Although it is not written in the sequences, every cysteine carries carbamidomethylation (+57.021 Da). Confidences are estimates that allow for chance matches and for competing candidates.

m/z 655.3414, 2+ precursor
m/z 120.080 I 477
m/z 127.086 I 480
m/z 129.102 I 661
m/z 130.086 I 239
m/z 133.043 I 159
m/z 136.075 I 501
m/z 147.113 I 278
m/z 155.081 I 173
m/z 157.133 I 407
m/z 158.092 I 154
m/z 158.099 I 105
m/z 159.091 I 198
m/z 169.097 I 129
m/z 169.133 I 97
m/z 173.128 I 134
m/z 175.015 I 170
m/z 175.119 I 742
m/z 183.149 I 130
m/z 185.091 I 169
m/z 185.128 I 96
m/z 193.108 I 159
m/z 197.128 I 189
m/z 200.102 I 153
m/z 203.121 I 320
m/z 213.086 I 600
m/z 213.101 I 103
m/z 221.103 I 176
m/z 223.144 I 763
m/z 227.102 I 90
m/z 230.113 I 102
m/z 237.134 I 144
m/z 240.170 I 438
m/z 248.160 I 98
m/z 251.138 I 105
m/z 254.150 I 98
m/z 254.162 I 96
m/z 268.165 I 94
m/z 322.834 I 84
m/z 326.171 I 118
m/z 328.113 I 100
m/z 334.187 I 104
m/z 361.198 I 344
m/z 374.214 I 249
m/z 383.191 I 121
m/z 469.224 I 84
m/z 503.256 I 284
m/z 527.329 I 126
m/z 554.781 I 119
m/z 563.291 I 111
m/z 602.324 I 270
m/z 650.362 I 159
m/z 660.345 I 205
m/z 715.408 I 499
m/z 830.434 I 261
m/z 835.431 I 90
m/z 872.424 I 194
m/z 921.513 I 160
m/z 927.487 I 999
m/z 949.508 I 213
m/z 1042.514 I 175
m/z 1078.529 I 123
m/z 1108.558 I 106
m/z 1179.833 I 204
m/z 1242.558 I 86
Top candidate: [Delta:H(2)C(2)]-QLDPDLVEAQR, 0.90
Modifications: an acetaldehyde adduct on the N-terminus
Error: +0.7 ppm
Cleavages seen: 9 of 10
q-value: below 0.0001
Protein: Deubiquitinating protein VCPIP1 (VCPIP1, Q96JH7)
Position in protein: 1096-1106
Taxon: Homo sapiens
Observed mass: 1308.668 Da
Identified fragments: 127.086 a1, 155.081 b1, 158.092 y1-NH3, 175.119 y1, 240.170 a2, 251.138 b2-NH3, 268.165 b2, 326.171 LDP internal, 328.113 DPD internal, 374.214 y3, 383.191 b3, 503.256 y4, 602.324 y5, 715.408 y6, 830.434 y7, 927.487 y8, 1042.514 y9

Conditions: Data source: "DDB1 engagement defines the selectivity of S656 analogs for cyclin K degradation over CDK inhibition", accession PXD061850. The sample derives from Homo sapiens. Sample details: strain: OCI-AML5; material: cells. Digestion of the proteins employed trypsin. Note that the data were acquired on Q Exactive HF with HCD fragmentation.